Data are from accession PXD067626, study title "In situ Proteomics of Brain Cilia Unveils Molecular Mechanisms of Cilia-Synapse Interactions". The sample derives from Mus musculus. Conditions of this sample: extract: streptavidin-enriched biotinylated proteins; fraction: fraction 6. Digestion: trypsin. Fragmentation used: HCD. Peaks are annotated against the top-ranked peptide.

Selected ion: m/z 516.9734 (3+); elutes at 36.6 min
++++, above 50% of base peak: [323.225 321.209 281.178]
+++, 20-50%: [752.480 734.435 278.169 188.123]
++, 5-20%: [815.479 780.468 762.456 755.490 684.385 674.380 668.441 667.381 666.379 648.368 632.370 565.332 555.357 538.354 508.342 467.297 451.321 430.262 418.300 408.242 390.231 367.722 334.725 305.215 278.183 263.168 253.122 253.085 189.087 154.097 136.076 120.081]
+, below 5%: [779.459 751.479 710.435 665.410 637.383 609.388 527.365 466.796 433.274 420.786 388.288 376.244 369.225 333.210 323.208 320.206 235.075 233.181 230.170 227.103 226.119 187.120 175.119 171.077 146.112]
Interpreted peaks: {"b2^2+": 278.183, "intact tag": 305.215, "b3^2+": 334.725, "y4^2+": 367.722, "b4^2+": 408.242, "b1": 418.300, "y1": 451.321, "y2": 508.342, "a2": 527.365, "b2": 555.357, "y3": 637.383, "b3": 668.441, "y4": 734.435, "b4-CH4SO": 751.479, "b4": 815.479}
Candidate: (+304.21)-LHLM(+15.99)PEGK(+304.21)
Match probability: 0.99
Not ruled out: none found
Formula: C57[13C]14H119N13[15N]4O18S | Intensity explained: 20% | Backbone bonds with an ion: 7 of 7 | From protein: Serine hydrolase BPHL (Bphl, Q8R164) | Protein's organism: Mus musculus | Residues the ladder does not order: none